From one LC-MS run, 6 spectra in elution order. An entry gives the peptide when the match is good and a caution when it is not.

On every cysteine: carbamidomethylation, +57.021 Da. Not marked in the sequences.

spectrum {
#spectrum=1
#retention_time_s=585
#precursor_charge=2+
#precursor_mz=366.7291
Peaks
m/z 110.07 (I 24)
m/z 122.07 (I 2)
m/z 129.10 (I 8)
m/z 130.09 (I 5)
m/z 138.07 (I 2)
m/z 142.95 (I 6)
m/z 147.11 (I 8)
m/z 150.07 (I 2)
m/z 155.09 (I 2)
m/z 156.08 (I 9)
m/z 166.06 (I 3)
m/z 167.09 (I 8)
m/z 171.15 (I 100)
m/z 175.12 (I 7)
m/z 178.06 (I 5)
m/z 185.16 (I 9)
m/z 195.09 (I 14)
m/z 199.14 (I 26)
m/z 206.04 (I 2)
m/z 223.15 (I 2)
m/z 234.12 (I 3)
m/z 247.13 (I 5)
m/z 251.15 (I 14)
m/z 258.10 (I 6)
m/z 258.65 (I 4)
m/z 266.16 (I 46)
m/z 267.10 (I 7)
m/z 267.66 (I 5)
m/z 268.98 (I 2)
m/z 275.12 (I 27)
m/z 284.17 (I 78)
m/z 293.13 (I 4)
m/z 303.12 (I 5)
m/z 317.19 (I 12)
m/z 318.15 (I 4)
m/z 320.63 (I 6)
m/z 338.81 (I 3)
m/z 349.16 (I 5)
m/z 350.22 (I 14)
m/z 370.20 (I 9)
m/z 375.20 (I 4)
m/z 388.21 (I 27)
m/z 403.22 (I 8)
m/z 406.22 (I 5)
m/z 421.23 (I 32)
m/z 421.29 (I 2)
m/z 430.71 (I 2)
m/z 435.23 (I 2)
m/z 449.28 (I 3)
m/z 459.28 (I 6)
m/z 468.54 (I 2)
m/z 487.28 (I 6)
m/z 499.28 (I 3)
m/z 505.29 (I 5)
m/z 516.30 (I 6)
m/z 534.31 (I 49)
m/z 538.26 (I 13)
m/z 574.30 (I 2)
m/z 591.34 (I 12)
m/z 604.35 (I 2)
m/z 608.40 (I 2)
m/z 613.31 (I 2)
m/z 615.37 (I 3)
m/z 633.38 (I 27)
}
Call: none found

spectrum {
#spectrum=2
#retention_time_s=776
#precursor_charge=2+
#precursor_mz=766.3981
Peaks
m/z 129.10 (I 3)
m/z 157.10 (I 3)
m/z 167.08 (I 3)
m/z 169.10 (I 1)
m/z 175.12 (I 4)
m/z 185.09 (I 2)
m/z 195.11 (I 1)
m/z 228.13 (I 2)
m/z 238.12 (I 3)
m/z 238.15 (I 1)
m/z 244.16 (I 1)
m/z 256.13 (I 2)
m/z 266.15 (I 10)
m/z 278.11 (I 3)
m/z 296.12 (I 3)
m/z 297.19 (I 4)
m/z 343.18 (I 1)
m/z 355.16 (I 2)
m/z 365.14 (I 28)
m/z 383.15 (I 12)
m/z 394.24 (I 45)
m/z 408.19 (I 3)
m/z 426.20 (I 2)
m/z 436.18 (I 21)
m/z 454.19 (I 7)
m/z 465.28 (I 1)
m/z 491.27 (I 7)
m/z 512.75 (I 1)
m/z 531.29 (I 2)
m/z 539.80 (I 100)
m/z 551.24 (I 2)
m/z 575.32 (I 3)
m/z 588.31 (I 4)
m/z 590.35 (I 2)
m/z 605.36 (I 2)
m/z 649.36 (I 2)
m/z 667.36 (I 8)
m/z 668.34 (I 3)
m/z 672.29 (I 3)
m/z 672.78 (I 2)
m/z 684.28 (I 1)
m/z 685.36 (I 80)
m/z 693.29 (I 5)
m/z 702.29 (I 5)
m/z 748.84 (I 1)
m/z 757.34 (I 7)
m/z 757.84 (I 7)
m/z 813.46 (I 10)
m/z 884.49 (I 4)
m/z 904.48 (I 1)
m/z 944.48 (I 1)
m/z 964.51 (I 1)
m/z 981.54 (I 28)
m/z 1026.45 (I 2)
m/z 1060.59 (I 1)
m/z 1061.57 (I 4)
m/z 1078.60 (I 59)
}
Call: no confident match

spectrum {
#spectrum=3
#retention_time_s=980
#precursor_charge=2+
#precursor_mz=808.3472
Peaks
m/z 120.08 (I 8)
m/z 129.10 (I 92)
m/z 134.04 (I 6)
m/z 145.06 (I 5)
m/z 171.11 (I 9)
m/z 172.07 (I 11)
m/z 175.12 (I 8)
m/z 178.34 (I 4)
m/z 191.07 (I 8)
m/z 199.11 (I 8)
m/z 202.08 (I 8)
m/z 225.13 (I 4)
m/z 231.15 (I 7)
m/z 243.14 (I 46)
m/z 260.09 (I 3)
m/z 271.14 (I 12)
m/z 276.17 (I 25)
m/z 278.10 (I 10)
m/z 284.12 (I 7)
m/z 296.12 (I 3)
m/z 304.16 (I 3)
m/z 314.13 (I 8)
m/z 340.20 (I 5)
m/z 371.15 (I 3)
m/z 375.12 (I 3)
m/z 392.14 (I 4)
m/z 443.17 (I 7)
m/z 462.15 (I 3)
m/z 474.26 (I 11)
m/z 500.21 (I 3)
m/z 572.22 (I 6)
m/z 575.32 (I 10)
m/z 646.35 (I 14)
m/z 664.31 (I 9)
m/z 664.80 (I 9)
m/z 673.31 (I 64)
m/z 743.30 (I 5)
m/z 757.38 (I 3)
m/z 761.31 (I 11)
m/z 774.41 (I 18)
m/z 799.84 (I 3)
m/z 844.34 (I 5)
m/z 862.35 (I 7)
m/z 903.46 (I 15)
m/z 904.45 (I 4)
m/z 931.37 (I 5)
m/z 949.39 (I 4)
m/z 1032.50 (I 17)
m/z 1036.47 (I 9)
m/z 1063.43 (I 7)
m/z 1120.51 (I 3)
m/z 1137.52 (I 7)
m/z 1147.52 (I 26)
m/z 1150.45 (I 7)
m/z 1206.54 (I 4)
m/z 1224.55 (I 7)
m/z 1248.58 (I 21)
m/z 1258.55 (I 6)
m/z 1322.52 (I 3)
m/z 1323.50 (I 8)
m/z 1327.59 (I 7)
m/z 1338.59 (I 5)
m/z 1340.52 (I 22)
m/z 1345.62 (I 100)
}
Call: unknown

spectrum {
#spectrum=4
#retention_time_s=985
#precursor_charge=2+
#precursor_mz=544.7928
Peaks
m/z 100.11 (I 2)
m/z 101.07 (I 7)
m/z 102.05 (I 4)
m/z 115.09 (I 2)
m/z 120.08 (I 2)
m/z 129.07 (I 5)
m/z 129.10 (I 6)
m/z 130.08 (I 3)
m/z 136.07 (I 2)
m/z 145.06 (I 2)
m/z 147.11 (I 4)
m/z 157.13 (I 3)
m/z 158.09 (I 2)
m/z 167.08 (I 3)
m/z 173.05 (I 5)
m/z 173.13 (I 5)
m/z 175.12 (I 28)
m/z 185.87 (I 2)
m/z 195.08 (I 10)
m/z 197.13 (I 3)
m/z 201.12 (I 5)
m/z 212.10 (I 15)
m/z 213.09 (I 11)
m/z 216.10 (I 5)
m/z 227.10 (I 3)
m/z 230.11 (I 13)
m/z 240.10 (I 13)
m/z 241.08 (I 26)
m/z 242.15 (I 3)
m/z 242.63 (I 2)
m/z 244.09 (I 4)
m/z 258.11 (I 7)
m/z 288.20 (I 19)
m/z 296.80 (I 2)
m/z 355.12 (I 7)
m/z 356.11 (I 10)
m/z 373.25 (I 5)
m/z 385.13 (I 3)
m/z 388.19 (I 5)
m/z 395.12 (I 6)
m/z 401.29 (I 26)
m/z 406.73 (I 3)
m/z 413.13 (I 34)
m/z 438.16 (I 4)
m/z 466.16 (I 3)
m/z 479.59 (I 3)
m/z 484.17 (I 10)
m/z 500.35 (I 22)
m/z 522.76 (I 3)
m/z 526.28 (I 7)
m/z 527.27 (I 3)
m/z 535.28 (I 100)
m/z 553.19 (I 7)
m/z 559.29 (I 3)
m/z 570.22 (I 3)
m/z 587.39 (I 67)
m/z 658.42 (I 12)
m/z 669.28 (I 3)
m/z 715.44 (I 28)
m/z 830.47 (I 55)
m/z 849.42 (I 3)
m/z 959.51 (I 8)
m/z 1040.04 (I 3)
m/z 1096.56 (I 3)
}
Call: none found

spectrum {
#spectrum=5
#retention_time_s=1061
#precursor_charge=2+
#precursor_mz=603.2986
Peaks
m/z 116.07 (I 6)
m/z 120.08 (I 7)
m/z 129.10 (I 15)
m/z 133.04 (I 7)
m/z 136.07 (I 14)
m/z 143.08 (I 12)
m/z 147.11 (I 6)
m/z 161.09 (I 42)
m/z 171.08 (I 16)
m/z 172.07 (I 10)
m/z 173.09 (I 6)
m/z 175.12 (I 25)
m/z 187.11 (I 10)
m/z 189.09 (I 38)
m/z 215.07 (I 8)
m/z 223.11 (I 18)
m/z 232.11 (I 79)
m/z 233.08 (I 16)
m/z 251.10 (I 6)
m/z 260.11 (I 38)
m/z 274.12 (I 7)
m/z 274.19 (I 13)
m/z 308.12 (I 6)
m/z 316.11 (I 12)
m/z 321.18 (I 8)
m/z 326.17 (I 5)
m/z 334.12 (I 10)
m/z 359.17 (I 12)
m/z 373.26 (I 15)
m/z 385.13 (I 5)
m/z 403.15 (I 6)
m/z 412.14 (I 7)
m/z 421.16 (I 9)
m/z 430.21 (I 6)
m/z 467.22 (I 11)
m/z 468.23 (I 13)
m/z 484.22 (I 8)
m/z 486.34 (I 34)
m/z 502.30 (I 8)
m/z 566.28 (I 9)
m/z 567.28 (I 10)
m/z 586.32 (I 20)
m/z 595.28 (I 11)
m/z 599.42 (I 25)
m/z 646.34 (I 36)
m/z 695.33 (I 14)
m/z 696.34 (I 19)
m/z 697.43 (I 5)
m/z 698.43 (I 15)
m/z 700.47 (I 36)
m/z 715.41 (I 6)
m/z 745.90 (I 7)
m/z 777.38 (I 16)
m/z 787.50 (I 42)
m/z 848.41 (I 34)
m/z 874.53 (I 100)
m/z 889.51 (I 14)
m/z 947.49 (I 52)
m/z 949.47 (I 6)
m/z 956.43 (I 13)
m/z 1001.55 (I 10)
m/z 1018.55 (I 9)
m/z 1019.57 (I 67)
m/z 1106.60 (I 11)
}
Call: unassigned

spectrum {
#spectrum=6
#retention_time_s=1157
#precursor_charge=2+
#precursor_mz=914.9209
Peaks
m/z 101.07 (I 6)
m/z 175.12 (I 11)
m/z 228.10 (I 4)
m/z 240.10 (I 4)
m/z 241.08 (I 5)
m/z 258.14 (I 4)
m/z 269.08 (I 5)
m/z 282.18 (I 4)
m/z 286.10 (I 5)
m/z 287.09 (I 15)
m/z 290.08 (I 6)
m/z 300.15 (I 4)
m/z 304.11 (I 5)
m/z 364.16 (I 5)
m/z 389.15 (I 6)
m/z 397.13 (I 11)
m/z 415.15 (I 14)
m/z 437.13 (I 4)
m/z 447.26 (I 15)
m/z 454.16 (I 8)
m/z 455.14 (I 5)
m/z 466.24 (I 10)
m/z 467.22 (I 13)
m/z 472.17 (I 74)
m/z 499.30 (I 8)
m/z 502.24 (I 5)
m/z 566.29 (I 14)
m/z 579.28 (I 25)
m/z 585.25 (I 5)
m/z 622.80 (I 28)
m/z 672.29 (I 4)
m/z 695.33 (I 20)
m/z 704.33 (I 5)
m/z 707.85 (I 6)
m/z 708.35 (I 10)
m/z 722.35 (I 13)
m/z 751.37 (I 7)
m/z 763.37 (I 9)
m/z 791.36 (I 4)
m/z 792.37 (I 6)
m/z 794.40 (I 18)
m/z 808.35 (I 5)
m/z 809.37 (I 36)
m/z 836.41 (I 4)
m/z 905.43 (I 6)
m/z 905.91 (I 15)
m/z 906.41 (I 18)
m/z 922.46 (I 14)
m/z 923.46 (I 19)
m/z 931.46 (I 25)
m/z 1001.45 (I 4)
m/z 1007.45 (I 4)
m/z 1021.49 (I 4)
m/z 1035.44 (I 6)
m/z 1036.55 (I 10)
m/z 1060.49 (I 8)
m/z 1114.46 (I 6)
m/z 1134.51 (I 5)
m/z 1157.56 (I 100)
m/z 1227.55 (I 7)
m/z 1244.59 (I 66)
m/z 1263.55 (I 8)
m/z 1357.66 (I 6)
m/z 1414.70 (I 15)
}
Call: no confident match

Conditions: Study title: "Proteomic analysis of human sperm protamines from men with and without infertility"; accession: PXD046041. The sample is from Homo sapiens. The sample: material: sperm; extract: acid-extracted protamines, gel bands of protamine 1 and 2. Digested with trypsin. These spectra were measured on Orbitrap Fusion Lumos.